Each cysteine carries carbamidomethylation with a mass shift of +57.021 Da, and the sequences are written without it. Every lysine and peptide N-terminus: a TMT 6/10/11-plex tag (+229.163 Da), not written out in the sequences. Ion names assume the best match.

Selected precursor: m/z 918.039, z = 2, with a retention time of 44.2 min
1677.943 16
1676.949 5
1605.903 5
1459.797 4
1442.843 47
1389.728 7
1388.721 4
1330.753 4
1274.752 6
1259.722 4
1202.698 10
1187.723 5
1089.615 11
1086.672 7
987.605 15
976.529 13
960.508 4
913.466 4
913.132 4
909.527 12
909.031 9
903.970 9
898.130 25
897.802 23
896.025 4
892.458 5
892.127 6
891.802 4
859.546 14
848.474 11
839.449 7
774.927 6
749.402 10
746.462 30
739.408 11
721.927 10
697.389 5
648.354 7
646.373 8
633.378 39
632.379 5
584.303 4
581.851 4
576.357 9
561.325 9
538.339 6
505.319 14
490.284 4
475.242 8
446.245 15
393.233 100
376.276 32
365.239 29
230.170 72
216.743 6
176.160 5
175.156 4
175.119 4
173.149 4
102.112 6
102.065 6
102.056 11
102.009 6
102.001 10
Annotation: 376.276 is y1, 505.319 is y2, 576.357 is y3, 633.378 is y4, 746.462 is y5, 859.546 is y6, 987.605 is y7, 1086.672 is y8, 1187.723 is y9, 1274.752 is y10, 1442.843 is y12, 721.927 is y12++, 393.233 is b1, 490.284 is b2, 561.325 is b3, 648.354 is b4, 749.402 is b5, 848.474 is b6, 976.529 is b7, 1089.615 is b8, 1202.698 is b9, 1259.722 is b10, 1330.753 is b11, 1459.797 is b12, 365.239 is a1, 909.031 is prec-H2O++, 909.527 is prec-NH3++, 584.303 is PASTVQ internal, 102.056 is imm E, 230.170 is whole tag
Candidate sequences:
1. YPASTVQILGAEK - 99%
Modified residues: only the fixed ones | Chemical formula: C78[13C]8H141N17[15N]2O24 | Monoisotopic mass: 1834.0606 Da | Matched intensity: 69% | Bond coverage: 12 of 12 | Stretches of unproven order: none

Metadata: Sampled organism(s): Rattus norvegicus. Sample details: material: adenohypophysis; multiplexed conditions: negative control and GnRH (gonadorelin) treated. Peptides were generated by digestion with trypsin. Setup: Q Exactive HF, HCD.